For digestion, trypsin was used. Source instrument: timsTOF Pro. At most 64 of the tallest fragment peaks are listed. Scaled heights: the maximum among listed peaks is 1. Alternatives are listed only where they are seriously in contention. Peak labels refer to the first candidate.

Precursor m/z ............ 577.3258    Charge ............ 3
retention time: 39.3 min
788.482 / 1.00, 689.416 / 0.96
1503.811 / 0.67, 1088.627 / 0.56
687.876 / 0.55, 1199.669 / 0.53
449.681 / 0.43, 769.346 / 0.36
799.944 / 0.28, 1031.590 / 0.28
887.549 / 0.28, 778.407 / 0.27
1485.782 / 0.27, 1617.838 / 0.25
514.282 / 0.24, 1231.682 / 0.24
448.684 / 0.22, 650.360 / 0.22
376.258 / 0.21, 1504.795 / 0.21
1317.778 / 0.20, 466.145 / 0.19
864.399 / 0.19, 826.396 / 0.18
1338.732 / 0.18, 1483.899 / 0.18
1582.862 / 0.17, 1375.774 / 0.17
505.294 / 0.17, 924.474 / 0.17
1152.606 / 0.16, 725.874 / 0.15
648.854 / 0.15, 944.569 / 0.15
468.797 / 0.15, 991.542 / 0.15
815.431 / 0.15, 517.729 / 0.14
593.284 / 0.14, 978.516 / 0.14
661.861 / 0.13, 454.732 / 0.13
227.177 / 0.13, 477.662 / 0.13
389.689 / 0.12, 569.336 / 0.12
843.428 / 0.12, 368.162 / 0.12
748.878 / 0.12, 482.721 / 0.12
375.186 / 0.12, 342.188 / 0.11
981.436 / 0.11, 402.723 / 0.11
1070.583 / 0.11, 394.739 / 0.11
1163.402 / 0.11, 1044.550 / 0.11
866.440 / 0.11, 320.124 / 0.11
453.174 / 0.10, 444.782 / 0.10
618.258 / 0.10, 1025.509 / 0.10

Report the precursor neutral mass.
Result 1728.956 Da; calc: (m/z − 1.00728) × 3.

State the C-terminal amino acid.
K (lysine).

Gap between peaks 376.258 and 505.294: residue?
The step is 129.036; glutamate (E) has residue mass 129.043 and matches it.

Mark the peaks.
376.258	y3 +TKK
505.294	y4 +E
689.416	y6 +LA
788.482	y7 +V
394.739	y7(2+)
887.549	y8 +V
944.569	y9 +G
1031.590	y10 +S
1088.627	y11 +G
687.876	y14(2+) +GTQ
1503.811	y15 +E
227.177	b2 +LL
514.282	b5 +EGT
843.428	b9
1199.669	y12-17
650.360	y13-18(2+)
1485.782	y15-18
799.944	y16-18(2+)
826.396	b9-17
924.474	b10-18

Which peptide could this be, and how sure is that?
LLEGTQGSGVVLAETKK [very high]

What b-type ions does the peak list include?
b2, b5 and b9.

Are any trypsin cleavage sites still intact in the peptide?
1 in total, after K16.

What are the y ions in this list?
y3, y4, y6, y7, y8, y9, y10, y11, y14 and y15.